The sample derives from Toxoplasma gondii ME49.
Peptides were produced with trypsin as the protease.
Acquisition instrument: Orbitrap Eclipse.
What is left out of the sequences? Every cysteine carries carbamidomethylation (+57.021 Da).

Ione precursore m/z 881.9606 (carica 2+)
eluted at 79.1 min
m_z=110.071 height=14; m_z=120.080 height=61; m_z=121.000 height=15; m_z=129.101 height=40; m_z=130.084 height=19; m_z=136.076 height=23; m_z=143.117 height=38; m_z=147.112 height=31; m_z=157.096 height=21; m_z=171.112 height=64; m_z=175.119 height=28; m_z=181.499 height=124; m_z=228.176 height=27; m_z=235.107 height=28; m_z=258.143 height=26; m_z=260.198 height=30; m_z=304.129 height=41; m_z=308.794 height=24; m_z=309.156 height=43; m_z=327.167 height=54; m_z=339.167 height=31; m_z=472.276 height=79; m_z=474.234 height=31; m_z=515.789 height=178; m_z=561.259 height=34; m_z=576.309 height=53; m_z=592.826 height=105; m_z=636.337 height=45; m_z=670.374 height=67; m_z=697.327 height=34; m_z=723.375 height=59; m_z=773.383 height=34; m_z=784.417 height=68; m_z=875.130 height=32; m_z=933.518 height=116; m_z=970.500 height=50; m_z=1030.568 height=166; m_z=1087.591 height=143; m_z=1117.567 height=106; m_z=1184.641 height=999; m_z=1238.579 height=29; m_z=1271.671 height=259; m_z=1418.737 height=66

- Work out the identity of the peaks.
  175.119 y1 +R | 576.309 y5 | 723.375 y6 +F | 933.518 y8 +PL | 1030.568 y9 +P | 515.789 y9(2+) | 1087.591 y10 +G | 1184.641 y11 +P | 592.826 y11(2+) | 1271.671 y12 +S | 636.337 y12(2+) | 1418.737 y13 +F | 171.112 b2 +AV | 258.143 b3 +S | 327.167 b4-H2O | 474.234 b5-H2O | 561.259 b6-H2O | 143.117 a2 | 235.107 SF internal | 339.167 SPGP internal | 120.080 imm F

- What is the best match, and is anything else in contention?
  AVSSFSPGPPLFSQSVR - very high

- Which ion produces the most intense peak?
  The annotation at m/z 1184.641 is y11, which stands for the last 11 residues (PGPPLFSQSVR), charge 1+.

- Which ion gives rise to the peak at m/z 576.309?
  What appears at m/z 576.309 is y5, namely the last 5 residues (SQSVR), charge 1+.

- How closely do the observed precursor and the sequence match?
  m/z (calc) = 881.9598; error = +0.9 ppm.

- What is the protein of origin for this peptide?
  Uncharacterized protein (TGME49_235420, S8GE84), residues 1692 to 1708.